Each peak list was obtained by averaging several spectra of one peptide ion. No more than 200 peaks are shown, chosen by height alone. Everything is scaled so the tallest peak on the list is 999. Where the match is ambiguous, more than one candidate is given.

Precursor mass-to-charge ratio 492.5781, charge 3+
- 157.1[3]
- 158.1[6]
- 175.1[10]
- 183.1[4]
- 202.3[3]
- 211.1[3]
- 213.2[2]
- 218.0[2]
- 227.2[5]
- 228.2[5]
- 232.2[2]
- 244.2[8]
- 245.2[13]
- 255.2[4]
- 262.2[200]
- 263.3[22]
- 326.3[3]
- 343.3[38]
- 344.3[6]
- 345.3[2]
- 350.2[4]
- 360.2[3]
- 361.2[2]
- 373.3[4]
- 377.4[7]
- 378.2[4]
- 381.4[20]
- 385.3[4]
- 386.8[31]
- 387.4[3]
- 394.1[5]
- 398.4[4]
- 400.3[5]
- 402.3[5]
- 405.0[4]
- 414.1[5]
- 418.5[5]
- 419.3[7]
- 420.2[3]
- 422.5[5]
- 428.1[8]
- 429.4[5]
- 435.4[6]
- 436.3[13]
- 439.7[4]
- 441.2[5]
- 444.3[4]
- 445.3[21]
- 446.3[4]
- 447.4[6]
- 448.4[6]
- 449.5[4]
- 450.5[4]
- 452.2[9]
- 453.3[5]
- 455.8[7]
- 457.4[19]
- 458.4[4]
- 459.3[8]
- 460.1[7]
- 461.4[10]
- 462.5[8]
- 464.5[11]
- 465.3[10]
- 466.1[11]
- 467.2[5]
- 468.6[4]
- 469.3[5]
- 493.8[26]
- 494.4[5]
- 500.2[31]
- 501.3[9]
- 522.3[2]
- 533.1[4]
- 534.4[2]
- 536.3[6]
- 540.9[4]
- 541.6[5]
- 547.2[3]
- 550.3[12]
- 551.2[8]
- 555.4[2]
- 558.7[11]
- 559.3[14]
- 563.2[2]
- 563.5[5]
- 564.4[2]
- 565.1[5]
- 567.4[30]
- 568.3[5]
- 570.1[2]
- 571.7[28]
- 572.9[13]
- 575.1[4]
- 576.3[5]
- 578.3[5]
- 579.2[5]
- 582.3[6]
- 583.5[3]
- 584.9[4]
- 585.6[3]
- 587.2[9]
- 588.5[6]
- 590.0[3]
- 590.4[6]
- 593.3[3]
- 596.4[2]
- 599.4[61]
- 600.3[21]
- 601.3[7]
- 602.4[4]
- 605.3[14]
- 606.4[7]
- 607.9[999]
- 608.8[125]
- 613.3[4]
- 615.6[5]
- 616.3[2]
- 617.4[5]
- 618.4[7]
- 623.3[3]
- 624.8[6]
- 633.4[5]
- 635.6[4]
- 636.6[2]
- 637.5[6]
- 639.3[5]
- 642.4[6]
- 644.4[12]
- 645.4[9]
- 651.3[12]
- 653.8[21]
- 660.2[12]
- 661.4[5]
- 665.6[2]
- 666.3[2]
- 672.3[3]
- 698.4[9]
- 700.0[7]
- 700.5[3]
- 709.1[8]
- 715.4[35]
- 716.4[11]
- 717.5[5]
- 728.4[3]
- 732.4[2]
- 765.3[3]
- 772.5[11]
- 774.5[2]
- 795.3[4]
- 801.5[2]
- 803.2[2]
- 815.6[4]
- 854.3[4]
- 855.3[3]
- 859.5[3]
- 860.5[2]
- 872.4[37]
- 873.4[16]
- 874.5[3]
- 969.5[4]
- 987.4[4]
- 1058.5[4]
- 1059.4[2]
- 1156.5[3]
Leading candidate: RADGSLDRDLDSR
Posterior probability: 99%
Modified residues: none
Formula: C57H98N22O24
Explained intensity: 52%
Backbone bonds with an ion: 3 of 12
Taxon: Escherichia coli
Stretches of unproven order: R1-D3, G4-D7, R8-D11, S12-R13
Matched peaks:
- y2, 262.2
- b3, 343.3
- y6 2+, 381.4
- y10 2+, 567.4
- b11 2+, 607.9
- b7, 715.4
- b7 iso1, 716.4

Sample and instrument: Material from Escherichia coli was analysed. The experiment used CID for fragmentation. The fragment scans are low resolution (about ±0.5 m/z).